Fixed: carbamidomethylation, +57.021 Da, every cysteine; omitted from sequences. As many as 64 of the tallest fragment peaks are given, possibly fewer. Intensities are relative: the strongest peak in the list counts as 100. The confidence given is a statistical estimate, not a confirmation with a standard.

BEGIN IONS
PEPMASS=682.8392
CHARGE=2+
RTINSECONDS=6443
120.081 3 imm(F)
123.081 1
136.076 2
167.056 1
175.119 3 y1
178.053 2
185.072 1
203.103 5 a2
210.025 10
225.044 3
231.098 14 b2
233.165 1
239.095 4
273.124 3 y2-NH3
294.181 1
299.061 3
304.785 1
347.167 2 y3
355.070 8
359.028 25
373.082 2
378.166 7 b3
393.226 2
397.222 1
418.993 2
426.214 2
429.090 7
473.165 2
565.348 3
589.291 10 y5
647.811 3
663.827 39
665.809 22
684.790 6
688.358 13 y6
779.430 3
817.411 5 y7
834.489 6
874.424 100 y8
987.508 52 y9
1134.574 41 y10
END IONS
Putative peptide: TEFLGEVLEGDR
Reliability: 99%
Calculated monoisotopic mass: 1363.6620 Da; Error: +1.4 ppm; Share of listed intensity explained: 61%; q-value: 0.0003; Taxon: Chlamydomonas reinhardtii; Precursor neutral mass: 1363.664 Da

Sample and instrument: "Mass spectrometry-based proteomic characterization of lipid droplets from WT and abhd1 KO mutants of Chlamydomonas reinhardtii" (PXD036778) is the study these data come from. Sample: Chlamydomonas reinhardtii. Digest: trypsin. The spectra were recorded on Q Exactive HF.